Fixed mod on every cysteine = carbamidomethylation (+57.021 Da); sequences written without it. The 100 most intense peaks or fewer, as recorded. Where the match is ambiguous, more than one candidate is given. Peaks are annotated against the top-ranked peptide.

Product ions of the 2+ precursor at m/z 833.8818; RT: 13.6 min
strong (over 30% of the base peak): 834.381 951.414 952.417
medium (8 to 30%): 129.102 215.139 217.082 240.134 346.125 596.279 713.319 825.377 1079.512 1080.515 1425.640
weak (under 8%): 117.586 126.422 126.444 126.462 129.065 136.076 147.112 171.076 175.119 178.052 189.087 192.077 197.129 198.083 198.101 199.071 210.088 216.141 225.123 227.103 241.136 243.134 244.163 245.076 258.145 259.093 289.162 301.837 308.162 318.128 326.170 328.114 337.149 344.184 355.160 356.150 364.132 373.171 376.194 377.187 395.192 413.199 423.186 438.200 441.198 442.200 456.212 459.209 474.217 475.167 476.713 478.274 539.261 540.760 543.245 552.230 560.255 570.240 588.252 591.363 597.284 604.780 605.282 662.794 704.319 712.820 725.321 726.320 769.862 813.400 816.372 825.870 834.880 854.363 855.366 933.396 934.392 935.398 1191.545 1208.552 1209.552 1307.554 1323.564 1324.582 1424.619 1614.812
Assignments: immonium Y at 136.076, y1 at 175.119, internal TD-CO at 189.087, internal TD-H2O at 199.071, a2 at 215.139, a2 iso1 at 216.141, internal TD at 217.082, b2-H2O at 225.123, internal PE at 227.103, internal EK-H2O at 240.134, internal EK-H2O iso1 at 241.136, b2 at 243.134, internal DE at 245.076, internal EK at 258.145, internal EE at 259.093, y2 at 289.162, b3-H2O at 326.170, internal TDE-H2O at 328.114, b3 at 344.184, internal TDE at 346.125, internal DEK-H2O at 355.160, internal DEK at 373.171, y3 at 376.194, b4-H2O at 441.198, b4-H2O iso1 at 442.200, b4 at 459.209, internal TDEK at 474.217, y4 at 539.261, a5 at 560.255, b5-H2O at 570.240, b5 at 588.252, y5 at 596.279, y5 iso1 at 597.284, y10 2+ at 604.780, y12 2+ at 712.820, y6 at 725.321, y6 iso1 at 726.320, b7 at 813.400, y7 at 854.363, y7 iso1 at 855.366, y8-NH3 at 934.392, y8-NH3 iso1 at 935.398, y8 at 951.414, y8 iso1 at 952.417, y9 at 1079.512, y9 iso1 at 1080.515, y10 at 1208.552, y12 at 1424.619
Possible identities:
#1 EITDEKPEEGYSNR, probability 99%
Modified residues: none
Molecular formula: C69H107N19O29
Mass error: +0.5 ppm
Backbone bonds with an ion: 12 of 13
From protein: Kynureninase (BNA5, A0A8S8ZVG0)
Position in protein: 320-333
Protein's organism: Sordaria macrospora
Precursor neutral mass: 1665.749 Da
Order taken from the database: E1-I2

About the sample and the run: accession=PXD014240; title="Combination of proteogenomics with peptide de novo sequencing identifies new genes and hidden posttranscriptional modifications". Source species: Sordaria macrospora. Sample details: strain: R19027 (wild type); genotype: wild type; genome: PRJNA391581; material: mycelium; time: 7 days; medium: BMM liquid medium; method: trypsin digestion, pH 8. Protease: trypsin.